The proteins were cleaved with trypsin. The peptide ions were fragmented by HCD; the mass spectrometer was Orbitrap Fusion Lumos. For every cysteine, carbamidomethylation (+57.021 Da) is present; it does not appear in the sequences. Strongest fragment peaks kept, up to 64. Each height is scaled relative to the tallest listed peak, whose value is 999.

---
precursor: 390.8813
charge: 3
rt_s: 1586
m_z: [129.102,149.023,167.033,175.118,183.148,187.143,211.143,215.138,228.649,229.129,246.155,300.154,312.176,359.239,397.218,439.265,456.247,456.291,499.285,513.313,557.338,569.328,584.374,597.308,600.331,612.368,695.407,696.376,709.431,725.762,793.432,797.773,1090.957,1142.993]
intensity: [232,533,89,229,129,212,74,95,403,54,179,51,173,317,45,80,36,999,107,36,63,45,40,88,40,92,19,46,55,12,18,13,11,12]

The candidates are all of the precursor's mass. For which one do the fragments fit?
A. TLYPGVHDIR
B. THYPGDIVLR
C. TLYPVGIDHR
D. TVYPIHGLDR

Answer: C

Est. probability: 99%
Peak labels: 175.118 = y1; 187.143 = a2; 312.176 = y2; 215.138 = b2; 597.308 = y5; 696.376 = y6; 397.218 = y7++; 793.432 = y7
Probably co-isolated: AKELGLTPLAR (3+), giving 246.155 = y2; 359.239 = y3; 456.291 = y4; 499.285 = b5; 557.338 = y5; 612.368 = b6